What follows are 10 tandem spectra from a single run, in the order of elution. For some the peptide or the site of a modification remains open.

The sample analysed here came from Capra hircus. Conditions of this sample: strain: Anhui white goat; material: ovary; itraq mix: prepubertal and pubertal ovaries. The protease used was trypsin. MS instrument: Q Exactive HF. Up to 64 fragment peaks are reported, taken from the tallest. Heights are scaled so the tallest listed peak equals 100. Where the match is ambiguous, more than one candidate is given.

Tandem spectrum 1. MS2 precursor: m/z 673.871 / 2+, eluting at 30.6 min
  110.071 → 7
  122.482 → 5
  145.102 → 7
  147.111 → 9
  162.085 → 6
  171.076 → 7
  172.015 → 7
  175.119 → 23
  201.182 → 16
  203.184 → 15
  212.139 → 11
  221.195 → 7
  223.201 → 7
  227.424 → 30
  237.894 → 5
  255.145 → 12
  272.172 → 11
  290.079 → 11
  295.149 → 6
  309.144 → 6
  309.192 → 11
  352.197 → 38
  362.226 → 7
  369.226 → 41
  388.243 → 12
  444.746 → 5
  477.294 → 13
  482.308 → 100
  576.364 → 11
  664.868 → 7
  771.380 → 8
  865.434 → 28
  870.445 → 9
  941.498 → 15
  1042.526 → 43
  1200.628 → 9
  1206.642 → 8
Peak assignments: no ion series assigned
Hits: no reliable match
Precursor neutral mass: 1345.727 Da

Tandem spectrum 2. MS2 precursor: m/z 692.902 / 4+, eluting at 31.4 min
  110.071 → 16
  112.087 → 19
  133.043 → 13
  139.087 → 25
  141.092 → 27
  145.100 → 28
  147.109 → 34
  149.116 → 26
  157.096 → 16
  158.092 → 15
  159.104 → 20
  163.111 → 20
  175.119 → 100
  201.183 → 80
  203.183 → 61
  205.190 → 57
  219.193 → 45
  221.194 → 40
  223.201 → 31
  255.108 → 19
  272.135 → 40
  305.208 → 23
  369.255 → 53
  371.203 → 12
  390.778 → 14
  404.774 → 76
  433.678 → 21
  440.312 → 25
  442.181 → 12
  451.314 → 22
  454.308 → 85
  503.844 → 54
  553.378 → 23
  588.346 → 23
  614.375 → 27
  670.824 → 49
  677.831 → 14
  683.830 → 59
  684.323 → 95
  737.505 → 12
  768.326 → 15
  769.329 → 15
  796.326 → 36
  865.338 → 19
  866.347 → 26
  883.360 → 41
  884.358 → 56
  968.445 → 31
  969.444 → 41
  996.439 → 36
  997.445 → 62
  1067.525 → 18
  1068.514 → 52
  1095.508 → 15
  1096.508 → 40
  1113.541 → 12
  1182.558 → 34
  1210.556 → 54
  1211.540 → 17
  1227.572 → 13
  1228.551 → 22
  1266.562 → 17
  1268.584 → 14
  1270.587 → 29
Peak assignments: 451.31 (y1 +K(itraq8)); 614.38 (y2 +Y); 737.51 (b1 +(itraq8)-K(itraq8)); 369.26 (b1(2+)); 404.77 (b2(2+) +A); 454.31 (b3(2+) +V); 503.84 (b4(2+) +V); 553.38 (b5(2+) +V); 133.04 (Imm-C(cam)); 305.21 (whole tag)
Hits:
1) (itraq8)-K(itraq8)AVVVC(cam)PK(itraq8)DEDYK(itraq8) via the M+1 peak 0.99
Modifications: an iTRAQ 8-plex tag on the N-terminus, an iTRAQ 8-plex tag on K1, carbamidomethylation on C6, an iTRAQ 8-plex tag on K8 and an iTRAQ 8-plex tag on K13
Molecular formula: C96[13C]28H207N29[15N]4O34S
Matched intensity: 18%
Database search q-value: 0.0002
Precursor neutral mass: 2767.579 Da (M+1 peak)

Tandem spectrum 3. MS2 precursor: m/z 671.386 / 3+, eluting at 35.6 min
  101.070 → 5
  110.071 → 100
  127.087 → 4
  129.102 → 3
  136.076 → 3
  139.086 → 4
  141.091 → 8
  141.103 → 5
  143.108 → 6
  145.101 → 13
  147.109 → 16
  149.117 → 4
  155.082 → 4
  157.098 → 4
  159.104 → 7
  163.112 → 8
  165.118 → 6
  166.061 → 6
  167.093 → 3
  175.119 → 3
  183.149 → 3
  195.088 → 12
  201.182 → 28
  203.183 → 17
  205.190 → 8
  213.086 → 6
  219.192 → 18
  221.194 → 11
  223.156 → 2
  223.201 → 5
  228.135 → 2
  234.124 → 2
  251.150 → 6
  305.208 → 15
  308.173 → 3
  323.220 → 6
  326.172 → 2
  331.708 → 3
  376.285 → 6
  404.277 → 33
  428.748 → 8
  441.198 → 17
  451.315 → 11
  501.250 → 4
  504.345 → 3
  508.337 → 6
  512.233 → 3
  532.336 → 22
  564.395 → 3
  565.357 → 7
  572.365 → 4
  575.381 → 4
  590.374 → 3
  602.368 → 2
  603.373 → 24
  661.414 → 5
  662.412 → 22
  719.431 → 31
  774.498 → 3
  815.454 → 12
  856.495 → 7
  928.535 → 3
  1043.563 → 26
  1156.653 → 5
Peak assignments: 451.32 (y1 +K(itraq8)); 508.34 (y2 +G); 565.36 (y3 +G); 662.41 (y4 +P); 331.71 (y4(2+)); 719.43 (y5 +G); 856.50 (y6 +H); 428.75 (y6(2+)); 404.28 (b1 +(itraq8)-V); 532.34 (b2 +Q); 603.37 (b3 +A); 815.45 (b5 +PD); 928.54 (b6 +I); 1043.56 (b7 +D); 1156.65 (b8 +I); 376.29 (a1); 504.35 (a2); 575.38 (a3); 127.09 (int GP-CO); 155.08 (int GP); 167.09 (int HG-CO); 195.09 (int HG); 213.09 (int PD); 223.16 (int IH-CO); 251.15 (int IH); 308.17 (int IHG); 441.20 (int PDID); 101.07 (Imm-Q); 110.07 (Imm-H); 305.21 (whole tag)
Hits:
1) (itraq8)-VQAPDIDIHGPGGK(itraq8) 0.99
Modifications: an iTRAQ 8-plex tag on the N-terminus and an iTRAQ 8-plex tag on K14
Molecular formula: C75[13C]14H146N24[15N]2O26
Matched intensity: 64%
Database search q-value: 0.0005
Taxon: Capra hircus
Precursor neutral mass: 2011.136 Da

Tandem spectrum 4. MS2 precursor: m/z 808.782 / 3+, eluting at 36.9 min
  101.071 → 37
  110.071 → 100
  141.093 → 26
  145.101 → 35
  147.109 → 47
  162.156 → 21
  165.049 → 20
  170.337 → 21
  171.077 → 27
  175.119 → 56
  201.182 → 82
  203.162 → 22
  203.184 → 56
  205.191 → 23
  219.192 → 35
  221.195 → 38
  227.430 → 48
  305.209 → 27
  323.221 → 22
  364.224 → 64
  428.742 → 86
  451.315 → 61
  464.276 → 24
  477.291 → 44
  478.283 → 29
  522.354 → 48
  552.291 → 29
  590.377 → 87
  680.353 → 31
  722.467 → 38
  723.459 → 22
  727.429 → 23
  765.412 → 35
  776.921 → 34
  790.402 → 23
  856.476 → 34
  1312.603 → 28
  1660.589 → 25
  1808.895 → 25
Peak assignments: 451.32 (y1 +K(itraq8)); 522.35 (y2 +A); 722.47 (y4 +SI); 477.29 (b2 +(itraq8)-TA); 590.38 (b3 +I); 727.43 (b4 +H); 364.22 (b4(2+)); 856.48 (b5 +E); 428.74 (b5(2+)); 478.28 (b6(2+) +V); 680.35 (b9(2+) +M(ox)EQ); 101.07 (Imm-Q); 110.07 (Imm-H); 305.21 (whole tag)
Hits:
1) (itraq8)-TAIHEVM(ox)EQQTISIAK(itraq8) via the M+1 peak 0.90
Modifications: an iTRAQ 8-plex tag on the N-terminus, oxidation on M7 and an iTRAQ 8-plex tag on K16
Molecular formula: C91[13C]14H179N27[15N]2O33S
Matched intensity: 46%
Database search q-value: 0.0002
Taxon: Capra hircus
Precursor neutral mass: 2423.324 Da (M+1 peak)

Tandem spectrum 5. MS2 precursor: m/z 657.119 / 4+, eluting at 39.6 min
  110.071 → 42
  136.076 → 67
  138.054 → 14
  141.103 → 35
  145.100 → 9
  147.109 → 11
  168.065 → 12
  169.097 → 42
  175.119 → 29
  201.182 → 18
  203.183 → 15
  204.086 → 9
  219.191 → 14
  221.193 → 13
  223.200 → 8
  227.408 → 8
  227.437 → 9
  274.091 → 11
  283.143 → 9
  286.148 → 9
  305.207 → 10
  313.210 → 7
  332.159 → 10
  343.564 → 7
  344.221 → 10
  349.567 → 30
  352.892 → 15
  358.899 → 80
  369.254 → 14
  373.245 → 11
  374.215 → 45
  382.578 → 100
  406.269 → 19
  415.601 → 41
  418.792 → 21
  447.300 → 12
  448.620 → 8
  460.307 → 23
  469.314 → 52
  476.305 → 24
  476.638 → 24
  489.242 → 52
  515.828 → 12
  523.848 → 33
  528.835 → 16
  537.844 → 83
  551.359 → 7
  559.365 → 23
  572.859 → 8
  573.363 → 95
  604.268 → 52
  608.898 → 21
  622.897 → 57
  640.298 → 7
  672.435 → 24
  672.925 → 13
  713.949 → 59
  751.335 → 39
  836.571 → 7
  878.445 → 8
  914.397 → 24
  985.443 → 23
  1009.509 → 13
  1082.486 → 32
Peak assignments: 175.12 (y1 +R); 374.22 (y3 +AQ); 489.24 (y4 +D); 604.27 (y5 +N(deam)); 751.34 (y6 +F); 914.40 (y7 +Y); 985.44 (y8 +A); 1082.49 (y9 +P); 369.25 (b1(2+) +(itraq8)-K(itraq8)); 836.57 (b2 +V); 418.79 (b2(2+)); 469.31 (b3(2+) +T); 537.84 (b4(2+) +H); 358.90 (b4(3+)); 573.36 (b5(2+) +A); 382.58 (b5(3+)); 622.90 (b6(2+) +V); 415.60 (b6(3+)); 672.44 (b7(2+) +V); 448.62 (b7(3+)); 286.15 (y2-NH3); 460.31 (b3-H2O(2+)); 528.84 (b4-H2O(2+)); 713.95 (b8-H2O(2+)); 169.10 (int PA); 332.16 (int PAY); 110.07 (Imm-H); 136.08 (Imm-Y)
Hits:
1) (itraq8)-K(itraq8)VTHAVVTVPAYFN(deam)DAQR 0.99
Modifications: an iTRAQ 8-plex tag on the N-terminus, an iTRAQ 8-plex tag on K1 and deamidation on N14
Molecular formula: C105[13C]14H189N31[15N]2O33
Matched intensity: 69%
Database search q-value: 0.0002
Taxon: Capra hircus
Precursor neutral mass: 2624.447 Da

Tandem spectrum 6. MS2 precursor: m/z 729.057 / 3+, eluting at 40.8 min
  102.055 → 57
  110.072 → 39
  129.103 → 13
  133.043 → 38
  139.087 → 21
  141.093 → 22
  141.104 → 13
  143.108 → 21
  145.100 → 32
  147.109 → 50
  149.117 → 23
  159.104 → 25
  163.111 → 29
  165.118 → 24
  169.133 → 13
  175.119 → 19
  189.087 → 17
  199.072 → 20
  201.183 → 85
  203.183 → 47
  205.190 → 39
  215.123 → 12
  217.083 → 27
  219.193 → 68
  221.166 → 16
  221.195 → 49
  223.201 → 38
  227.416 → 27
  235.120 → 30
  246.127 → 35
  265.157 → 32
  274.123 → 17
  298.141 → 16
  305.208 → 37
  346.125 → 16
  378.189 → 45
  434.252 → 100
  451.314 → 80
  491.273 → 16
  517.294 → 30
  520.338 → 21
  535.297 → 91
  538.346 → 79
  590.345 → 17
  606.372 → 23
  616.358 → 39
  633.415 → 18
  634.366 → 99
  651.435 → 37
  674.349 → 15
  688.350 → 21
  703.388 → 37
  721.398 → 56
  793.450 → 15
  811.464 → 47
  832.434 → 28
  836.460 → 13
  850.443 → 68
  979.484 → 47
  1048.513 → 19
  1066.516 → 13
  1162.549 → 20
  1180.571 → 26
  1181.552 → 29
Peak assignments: no ion series assigned
Hits: no peptide assigned
Precursor neutral mass: 2184.149 Da

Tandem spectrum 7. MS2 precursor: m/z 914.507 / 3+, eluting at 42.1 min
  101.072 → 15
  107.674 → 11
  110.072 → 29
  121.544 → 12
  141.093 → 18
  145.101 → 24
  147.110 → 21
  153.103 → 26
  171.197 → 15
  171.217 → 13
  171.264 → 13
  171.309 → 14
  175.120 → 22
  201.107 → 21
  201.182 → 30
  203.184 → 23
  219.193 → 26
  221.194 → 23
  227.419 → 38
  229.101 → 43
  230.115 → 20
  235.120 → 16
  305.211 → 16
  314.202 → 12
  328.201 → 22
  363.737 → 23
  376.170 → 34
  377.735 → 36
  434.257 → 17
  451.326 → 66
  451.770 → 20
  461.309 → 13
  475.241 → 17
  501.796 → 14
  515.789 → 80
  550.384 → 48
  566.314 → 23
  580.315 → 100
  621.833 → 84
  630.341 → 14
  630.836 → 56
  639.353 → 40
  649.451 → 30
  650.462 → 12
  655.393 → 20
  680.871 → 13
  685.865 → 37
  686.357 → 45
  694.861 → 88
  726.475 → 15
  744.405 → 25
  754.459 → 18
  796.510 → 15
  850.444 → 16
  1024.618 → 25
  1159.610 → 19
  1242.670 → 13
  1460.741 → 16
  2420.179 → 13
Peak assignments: 451.33 (y1 +K(itraq8)); 550.38 (y2 +V); 649.45 (y3 +V); 796.51 (y4 +F); 1024.62 (y6 +PM); 461.31 (b1 +(itraq8)-R); 655.39 (b3 +GH); 328.20 (b3(2+)); 754.46 (b4 +V); 377.74 (b4(2+)); 515.79 (b6(2+) +FE); 1159.61 (b7 +E); 580.32 (b7(2+)); 630.84 (b8(2+) +T); 694.86 (b9(2+) +Q); 744.41 (b10(2+) +V); 1242.67 (b8-H2O); 621.83 (b8-H2O(2+)); 685.87 (b9-H2O(2+)); 686.36 (b9-NH3(2+)); 850.44 (b13-NH3(2+)); 201.11 (int PM-CO); 229.10 (int PM); 230.12 (int TQ); 376.17 (int PMF); 101.07 (Imm-Q); 110.07 (Imm-H); 305.21 (whole tag)
Hits:
1) (itraq8)-RGHVFEETQVAGTPMFVVK(itraq8) via the M+1 peak 0.99
Modifications: an iTRAQ 8-plex tag on the N-terminus and an iTRAQ 8-plex tag on K19
Molecular formula: C110[13C]14H198N32[15N]2O33S
Matched intensity: 64%
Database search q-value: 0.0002
Taxon: Capra hircus
Precursor neutral mass: 2740.499 Da (M+1 peak)

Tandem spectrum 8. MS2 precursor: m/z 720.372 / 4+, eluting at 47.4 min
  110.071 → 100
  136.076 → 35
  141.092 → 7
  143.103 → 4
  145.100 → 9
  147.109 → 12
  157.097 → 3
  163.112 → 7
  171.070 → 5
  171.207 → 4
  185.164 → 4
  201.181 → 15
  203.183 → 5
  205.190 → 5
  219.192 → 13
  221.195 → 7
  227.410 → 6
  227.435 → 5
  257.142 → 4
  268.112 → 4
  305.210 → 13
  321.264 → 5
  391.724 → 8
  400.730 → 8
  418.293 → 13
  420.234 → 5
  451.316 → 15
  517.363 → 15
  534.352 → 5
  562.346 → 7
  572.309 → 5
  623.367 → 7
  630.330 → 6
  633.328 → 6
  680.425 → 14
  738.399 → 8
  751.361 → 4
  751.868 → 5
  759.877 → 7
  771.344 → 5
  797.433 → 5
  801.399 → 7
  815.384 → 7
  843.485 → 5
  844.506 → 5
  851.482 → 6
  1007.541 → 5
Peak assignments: 451.32 (y1 +K(itraq8)); 623.37 (y3 +GD); 738.40 (y4 +D); 851.48 (y5 +I); 418.29 (b1 +(itraq8)-I); 517.36 (b2 +V); 680.43 (b3 +Y); 843.49 (b4 +Y); 572.31 (b6(2+) +YH); 751.36 (b10(2+)); 815.38 (b11(2+) +Q); 801.40 (y12-H2O(2+)); 110.07 (Imm-H); 136.08 (Imm-Y); 305.21 (whole tag); 751.87 (b10(2+) M+1)
Hits:
1) (itraq8)-IVYYYHDADGQFHLIDGDK(itraq8) via the M+1 peak 0.99
Modifications: an iTRAQ 8-plex tag on the N-terminus and an iTRAQ 8-plex tag on K19
Molecular formula: C119[13C]14H193N31[15N]2O38
Matched intensity: 57%
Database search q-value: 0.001
Precursor neutral mass: 2877.459 Da (M+1 peak)

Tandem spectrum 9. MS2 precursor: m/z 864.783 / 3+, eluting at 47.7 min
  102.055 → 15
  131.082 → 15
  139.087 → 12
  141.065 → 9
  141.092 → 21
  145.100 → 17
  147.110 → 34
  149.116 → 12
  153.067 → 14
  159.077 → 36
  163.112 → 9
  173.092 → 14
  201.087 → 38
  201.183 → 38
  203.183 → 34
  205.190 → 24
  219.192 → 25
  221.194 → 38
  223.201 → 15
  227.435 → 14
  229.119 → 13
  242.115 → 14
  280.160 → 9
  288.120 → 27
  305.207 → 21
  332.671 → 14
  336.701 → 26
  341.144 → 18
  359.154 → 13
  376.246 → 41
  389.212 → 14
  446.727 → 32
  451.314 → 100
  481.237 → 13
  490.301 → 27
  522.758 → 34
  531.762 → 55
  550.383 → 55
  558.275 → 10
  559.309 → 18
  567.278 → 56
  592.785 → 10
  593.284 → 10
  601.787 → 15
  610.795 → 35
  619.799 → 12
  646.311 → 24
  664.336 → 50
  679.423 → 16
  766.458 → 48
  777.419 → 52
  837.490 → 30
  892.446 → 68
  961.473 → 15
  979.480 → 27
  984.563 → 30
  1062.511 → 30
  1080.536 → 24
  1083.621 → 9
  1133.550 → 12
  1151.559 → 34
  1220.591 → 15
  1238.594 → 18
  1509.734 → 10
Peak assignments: 451.31 (y1 +K(itraq8)); 550.38 (y2 +V); 679.42 (y3 +E); 766.46 (y4 +S); 837.49 (y5 +A); 984.56 (y6 +F); 1083.62 (y7 +V); 376.25 (b1 +(itraq8)-A); 664.34 (b3 +NC(pam)); 777.42 (b4 +I); 892.45 (b5 +D); 979.48 (b6 +S); 1080.54 (b7 +T); 1151.56 (b8 +A); 1238.59 (b9 +S); 961.47 (b6-H2O); 1062.51 (b7-H2O); 1133.55 (b8-H2O); 1220.59 (b9-H2O); 131.08 (int AS-CO); 141.07 (int AS-H2O); 159.08 (int AS); 173.09 (int TA); 201.09 (int AE); 229.12 (int ID); 288.12 (int SAE); 359.15 (int ASAE); 102.06 (Imm-E)
Hits:
1) (itraq8)-ANC(pam)IDSTASAEAVFASEVK(itraq8) 0.75
Precursor neutral mass: 2591.327 Da

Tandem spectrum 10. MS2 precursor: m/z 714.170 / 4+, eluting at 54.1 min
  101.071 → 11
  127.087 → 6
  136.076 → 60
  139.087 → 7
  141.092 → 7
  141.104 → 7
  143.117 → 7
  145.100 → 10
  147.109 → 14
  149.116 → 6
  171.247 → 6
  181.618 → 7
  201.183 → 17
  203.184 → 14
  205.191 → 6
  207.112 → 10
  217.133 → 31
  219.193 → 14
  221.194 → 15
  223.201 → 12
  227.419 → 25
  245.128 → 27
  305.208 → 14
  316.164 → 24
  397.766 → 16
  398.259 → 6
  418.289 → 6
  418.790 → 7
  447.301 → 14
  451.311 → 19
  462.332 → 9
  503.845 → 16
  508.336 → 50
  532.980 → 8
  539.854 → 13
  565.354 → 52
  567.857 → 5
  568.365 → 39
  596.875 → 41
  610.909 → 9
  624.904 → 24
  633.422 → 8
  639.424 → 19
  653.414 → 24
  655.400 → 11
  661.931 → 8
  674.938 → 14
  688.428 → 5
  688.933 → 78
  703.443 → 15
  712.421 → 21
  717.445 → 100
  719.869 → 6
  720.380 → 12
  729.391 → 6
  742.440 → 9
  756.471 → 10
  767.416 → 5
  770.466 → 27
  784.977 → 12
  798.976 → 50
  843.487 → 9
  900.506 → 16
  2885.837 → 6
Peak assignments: 451.31 (y1 +K(itraq8)); 508.34 (y2 +G); 655.40 (y3 +F); 742.44 (y4 +S); 843.49 (y5 +T); 418.79 (b2(2+) +(itraq8)-K(itraq8)V); 568.37 (b4(2+) +LE(cam)); 596.88 (b5(2+) +G); 653.41 (b6(2+) +L); 717.45 (b7(2+) +Q); 798.98 (b8(2+) +Y); 316.16 (int PFA); 101.07 (Imm-Q); 136.08 (Imm-Y); 305.21 (whole tag)
Hits:
1) (itraq8)-K(itraq8)VLE(cam)GLQYPFAVTSFGK(itraq8) 0.30
Precursor neutral mass: 2852.651 Da